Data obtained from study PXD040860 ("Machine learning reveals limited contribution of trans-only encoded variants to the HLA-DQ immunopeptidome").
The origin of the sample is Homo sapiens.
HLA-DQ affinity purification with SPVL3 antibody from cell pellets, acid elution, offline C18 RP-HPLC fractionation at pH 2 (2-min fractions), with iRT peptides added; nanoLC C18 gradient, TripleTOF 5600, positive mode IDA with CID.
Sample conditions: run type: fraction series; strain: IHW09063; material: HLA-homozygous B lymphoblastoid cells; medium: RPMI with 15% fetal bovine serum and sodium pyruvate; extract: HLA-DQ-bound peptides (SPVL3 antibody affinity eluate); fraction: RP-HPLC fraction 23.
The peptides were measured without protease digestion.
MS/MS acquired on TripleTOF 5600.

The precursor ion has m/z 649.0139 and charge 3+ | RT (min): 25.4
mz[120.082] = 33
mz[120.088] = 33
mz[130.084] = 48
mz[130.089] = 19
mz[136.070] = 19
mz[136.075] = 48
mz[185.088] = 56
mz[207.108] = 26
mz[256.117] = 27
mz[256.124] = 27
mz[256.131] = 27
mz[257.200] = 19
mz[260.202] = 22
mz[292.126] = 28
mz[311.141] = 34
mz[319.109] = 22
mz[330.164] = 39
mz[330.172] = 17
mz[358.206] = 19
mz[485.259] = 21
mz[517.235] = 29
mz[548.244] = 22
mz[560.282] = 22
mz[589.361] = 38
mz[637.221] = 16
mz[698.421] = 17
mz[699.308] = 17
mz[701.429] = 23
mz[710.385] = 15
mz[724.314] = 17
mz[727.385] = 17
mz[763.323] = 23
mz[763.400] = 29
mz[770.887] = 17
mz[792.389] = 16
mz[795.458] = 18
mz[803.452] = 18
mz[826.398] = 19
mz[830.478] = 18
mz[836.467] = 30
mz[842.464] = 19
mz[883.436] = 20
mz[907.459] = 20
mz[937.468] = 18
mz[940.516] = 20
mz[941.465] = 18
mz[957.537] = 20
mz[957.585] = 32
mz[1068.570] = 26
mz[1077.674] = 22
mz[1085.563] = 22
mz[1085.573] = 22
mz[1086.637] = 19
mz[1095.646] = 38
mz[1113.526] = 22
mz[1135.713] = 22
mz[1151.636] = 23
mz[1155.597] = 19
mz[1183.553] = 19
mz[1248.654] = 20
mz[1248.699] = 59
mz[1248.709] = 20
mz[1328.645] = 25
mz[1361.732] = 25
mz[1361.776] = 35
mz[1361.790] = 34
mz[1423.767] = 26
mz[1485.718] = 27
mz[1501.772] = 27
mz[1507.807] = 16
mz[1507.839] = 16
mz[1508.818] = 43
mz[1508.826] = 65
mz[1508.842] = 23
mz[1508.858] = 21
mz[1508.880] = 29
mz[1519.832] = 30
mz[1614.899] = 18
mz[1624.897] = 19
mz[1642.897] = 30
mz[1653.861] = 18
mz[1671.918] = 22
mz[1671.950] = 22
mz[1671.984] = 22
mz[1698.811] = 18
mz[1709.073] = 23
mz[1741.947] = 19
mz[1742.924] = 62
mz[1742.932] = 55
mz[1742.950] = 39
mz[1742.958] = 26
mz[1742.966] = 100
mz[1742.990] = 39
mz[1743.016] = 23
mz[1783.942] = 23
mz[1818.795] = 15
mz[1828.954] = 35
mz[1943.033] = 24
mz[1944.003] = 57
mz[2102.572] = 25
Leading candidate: TTAYFLYQQQGRLDKL
Posterior probability: 99%
Theoretical neutral mass: 1944.0105 Da | Precursor error: +4.8 ppm | From protein: HLA class II histocompatibility antigen gamma chain (CD74, P04233) | Position in protein: 66-81 | Species: Homo sapiens | Observed mass: 1944.020 Da | Residues whose order the peaks leave open: G11-D14
Peaks accounted for:
* 120.082 = immonium F
* 136.075 = immonium Y
* 185.088 = b2-H2O
* 256.131 = b3-H2O
* 260.202 = y2
* 358.206 = y3-NH3
* 548.244 = int. YQQQ
* 701.429 = y6
* 836.467 = y13++
* 907.459 = b15++
* 940.516 = y8-NH3
* 957.537 = y8
* 1068.570 = y9-NH3
* 1085.573 = y9
* 1248.654 = y10
* 1361.732 = y11
* 1508.818 = y12
* 1653.861 = y13-H2O
* 1671.918 = y13
* 1742.924 = y14